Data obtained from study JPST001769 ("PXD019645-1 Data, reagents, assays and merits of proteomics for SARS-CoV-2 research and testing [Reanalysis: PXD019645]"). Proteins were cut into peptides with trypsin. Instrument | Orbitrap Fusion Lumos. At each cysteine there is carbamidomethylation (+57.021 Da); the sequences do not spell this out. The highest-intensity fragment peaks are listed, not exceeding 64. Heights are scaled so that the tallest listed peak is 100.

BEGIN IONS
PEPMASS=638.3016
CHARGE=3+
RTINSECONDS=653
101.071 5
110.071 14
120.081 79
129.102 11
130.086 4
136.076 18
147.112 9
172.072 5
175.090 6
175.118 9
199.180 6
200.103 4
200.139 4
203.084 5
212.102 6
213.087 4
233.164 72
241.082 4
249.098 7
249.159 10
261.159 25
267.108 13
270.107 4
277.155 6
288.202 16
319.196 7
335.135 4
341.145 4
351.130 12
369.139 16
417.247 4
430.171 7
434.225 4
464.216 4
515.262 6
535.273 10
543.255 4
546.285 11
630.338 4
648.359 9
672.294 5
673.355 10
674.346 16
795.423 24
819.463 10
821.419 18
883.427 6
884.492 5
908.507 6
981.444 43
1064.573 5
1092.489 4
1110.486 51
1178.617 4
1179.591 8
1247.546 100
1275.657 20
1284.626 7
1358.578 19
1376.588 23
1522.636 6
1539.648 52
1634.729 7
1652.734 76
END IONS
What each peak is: y1 = 175.118 | y2 = 288.202 | y3 = 417.247 | y4 = 546.285 | y5 = 674.346 | y6 = 821.419 | y7 = 981.444 | y8 = 1110.486 | y9 = 1247.546 | y10 = 1376.588 | y11 = 1539.648 | y12 = 1652.734 | b2 = 261.159 | b8 = 1092.489 | y10-H2O = 1358.578 | y11-NH3 = 1522.636 | y12-H2O = 1634.729 | a2 = 233.164 | internal-EH-H2O = 249.098 | internal-IY-CO = 249.159 | internal-EH = 267.108 | internal-IY = 277.155 | internal-YEH = 430.171 | internal-IYEH = 543.255 | immonium Q = 101.071 | immonium H = 110.071 | immonium F = 120.081 | immonium Y = 136.076
Best match: FLIYEHECFQEELR, probability 0.99
Mods: only the fixed ones | Formula: C87H125N21O26S | Cleavages seen: 12 of 13 | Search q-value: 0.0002 | Observed mass: 1911.883 Da | Residues the ladder does not order: F1-L2